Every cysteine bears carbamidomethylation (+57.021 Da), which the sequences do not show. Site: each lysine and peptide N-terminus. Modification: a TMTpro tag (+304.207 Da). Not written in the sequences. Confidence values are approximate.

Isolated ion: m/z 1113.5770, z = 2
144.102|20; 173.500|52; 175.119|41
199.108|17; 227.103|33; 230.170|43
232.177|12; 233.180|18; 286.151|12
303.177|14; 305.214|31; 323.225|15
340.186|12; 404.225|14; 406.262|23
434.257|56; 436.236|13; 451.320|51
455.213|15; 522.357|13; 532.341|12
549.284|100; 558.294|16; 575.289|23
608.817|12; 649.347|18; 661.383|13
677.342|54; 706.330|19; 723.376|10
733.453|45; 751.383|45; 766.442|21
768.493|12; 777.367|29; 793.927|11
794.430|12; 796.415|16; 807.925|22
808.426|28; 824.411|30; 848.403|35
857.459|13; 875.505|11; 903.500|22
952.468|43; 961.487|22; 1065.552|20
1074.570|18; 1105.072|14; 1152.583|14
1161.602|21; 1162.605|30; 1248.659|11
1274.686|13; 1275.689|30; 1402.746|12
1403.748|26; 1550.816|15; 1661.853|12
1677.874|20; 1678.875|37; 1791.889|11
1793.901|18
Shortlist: {"EDQFQLSLLAAMGNTQR": "very strong"}
Modifications: only the fixed ones | Molecular formula: C89[13C]7H157N25[15N]2O31S | Monoisotopic mass: 2225.1435 Da | Precursor mass error: -1.8 ppm | Intensity explained: 49% | Cleavages seen: 15 of 16 | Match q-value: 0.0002 | Taxon: Rattus norvegicus | Residues the ladder does not order: G13-N14
Annotated peaks:
144.102|20 (?); 173.500|52 (?); 175.119|41 (y1)
199.108|17 (?); 227.103|33 (?); 230.170|43 (?)
232.177|12 (?); 233.180|18 (?); 286.151|12 (y2-NH3)
303.177|14 (y2); 305.214|31 (cleaved tag); 323.225|15 (?)
340.186|12 (?); 404.225|14 (y3); 406.262|23 (a1)
434.257|56 (b1); 436.236|13 (?); 451.320|51 (?)
455.213|15 (?); 522.357|13 (?); 532.341|12 (?)
549.284|100 (b2); 558.294|16 (?); 575.289|23 (y5)
608.817|12 (?); 649.347|18 (a3); 661.383|13 (?)
677.342|54 (b3); 706.330|19 (y6); 723.376|10 (?)
733.453|45 (?); 751.383|45 (?); 766.442|21 (?)
768.493|12 (?); 777.367|29 (y7); 793.927|11 (?)
794.430|12 (?); 796.415|16 (a4); 807.925|22 (?)
808.426|28 (?); 824.411|30 (b4); 848.403|35 (y8)
857.459|13 (?); 875.505|11 (?); 903.500|22 (?)
952.468|43 (b5); 961.487|22 (y9); 1065.552|20 (b6)
1074.570|18 (y10); 1105.072|14 (parent-NH3 2+); 1152.583|14 (b7)
1161.602|21 (y11); 1162.605|30 (?); 1248.659|11 (?)
1274.686|13 (y12); 1275.689|30 (?); 1402.746|12 (y13)
1403.748|26 (?); 1550.816|15 (?); 1661.853|12 (?)
1677.874|20 (y15); 1678.875|37 (y15 13C); 1791.889|11 (?)
1793.901|18 (?)

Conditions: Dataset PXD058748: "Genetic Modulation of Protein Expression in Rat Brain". Derived from Rattus norvegicus. Recorded for this sample: material: whole brain. Proteolytic enzyme: trypsin. Precursors were fragmented using HCD; instrument: Orbitrap Fusion.